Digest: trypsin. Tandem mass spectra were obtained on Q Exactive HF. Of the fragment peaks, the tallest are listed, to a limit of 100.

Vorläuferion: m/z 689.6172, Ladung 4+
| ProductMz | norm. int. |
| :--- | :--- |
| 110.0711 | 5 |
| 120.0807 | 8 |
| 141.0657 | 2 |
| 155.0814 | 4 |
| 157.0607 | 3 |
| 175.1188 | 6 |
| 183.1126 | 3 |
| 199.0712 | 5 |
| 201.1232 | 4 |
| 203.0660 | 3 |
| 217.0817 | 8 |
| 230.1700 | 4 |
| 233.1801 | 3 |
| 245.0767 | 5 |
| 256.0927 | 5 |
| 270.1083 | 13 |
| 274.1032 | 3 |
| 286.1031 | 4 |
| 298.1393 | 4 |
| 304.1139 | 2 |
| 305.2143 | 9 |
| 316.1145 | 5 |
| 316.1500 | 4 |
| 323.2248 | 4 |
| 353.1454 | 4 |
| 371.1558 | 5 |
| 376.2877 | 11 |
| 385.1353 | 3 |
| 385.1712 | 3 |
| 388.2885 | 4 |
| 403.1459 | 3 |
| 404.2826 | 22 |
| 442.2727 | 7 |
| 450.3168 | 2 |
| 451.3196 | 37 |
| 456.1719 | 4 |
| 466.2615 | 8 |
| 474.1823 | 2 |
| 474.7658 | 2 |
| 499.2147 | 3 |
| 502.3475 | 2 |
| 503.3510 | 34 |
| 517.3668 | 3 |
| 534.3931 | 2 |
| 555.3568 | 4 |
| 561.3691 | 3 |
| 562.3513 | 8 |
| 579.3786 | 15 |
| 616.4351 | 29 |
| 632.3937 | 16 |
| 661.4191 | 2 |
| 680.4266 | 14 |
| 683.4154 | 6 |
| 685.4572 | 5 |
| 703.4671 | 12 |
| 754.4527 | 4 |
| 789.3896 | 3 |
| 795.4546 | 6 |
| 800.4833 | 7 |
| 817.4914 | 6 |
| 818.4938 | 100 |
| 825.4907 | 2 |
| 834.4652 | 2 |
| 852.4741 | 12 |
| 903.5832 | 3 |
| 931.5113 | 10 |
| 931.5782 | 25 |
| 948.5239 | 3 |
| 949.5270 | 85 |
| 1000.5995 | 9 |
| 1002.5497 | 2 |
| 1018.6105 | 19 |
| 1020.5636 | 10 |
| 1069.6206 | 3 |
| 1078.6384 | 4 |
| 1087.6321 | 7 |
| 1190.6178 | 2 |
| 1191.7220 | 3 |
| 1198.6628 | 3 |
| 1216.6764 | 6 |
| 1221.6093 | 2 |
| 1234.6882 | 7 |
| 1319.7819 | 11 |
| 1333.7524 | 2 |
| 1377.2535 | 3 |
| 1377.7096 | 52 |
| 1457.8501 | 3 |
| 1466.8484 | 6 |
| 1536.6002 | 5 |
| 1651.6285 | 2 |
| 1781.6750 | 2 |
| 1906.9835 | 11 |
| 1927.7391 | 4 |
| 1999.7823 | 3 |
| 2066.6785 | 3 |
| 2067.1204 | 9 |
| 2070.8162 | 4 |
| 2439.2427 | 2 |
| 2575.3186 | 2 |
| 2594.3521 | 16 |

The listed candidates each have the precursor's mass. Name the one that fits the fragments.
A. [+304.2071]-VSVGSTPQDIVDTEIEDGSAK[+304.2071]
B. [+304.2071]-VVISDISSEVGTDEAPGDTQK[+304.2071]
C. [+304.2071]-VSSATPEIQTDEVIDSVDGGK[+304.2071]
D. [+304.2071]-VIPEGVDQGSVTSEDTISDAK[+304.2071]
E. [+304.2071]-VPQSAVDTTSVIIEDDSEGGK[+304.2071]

Chosen: B ([+304.2071]-VVISDISSEVGTDEAPGDTQK[+304.2071]). For the b and y ions, the match counts are 2 for A, 16 for B, 2 for C, 4 for D and 2 for E.

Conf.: confident, 99%
Annotated peaks:
- 818.4938: b5
- 949.5270: y6
- 451.3196: y1
- 503.3510: b2
- 616.4351: b3
- 931.5782: b6
- 404.2826: b1
- 1018.6105: b7
- 579.3786: y2
- 680.4266: y3
- 270.1083: int(PGD)
- 852.4741: y5
- 703.4671: b4
- 376.2877: a1
- 931.5113: y6-H2O
- 1020.5636: y7
- 1000.5995: b7-H2O
- 305.2143: tag ion
- 562.3513: y2-NH3
- 466.2615: y6-H2O^2
- 217.0817: int(SE)
- 800.4833: b5-H2O
- 1087.6321: b8-H2O
- 1234.6882: b9
- 1216.6764: b9-H2O
- 795.4546: y4
- 245.0767: int(DE)
- 685.4572: b4-H2O
- 256.0927: int(GTD-H2O)
- 199.0712: int(SE-H2O)
- 371.1558: int(PGDT)
- 316.1145: int(DEA)
- 201.1232: int(IS)
- 286.1031: int(SSE-H2O)
- 155.0814: int(PG)
- 298.1393: int(EAP)
- 316.1500: int(ISD)
- 561.3691: y2-H2O
- 499.2147: int(PGDTQ)
- 274.1032: int(GTD)
- 903.5832: a6
- 403.1459: int(GTDE)
- 183.1126: int(IS-H2O)
- 203.0660: int(SD)
- 304.1139: int(SSE)
- 1333.7524: b10
- 1002.5497: y7-H2O
- 834.4652: y5-H2O